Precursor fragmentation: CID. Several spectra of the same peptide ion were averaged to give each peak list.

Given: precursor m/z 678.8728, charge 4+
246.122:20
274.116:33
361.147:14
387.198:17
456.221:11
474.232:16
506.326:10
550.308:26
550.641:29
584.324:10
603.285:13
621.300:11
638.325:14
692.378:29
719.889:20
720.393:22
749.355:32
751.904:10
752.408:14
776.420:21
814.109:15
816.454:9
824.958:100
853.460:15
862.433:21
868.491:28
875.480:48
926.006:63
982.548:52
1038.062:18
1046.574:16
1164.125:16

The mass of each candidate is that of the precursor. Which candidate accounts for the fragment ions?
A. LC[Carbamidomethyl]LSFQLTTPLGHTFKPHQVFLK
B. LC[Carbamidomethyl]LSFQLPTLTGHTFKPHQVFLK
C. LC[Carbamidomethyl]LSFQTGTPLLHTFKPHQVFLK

A, LC[Carbamidomethyl]LSFQLTTPLGHTFKPHQVFLK.

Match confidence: secure, 99%
Fragment assignments: 824.958 = y14^2, 926.006 = y16^2, 982.548 = y17^2, 875.480 = y15^2, 274.116 = b2, 749.355 = b6, 550.641 = y14^3 isotope, 868.491 = y7, 550.308 = y14^3, 720.393 = y12^2 isotope, 862.433 = b7, 719.889 = y12^2, 246.122 = a2, 1038.062 = y18-NH3^2, 387.198 = b3, 1046.574 = y18^2, 474.232 = b4, 361.147 = internal C[Carbamidomethyl]LS, 603.285 = b5-H2O, 456.221 = b4-H2O, 621.300 = b5, 506.326 = y4, 816.454 = y14-NH3^2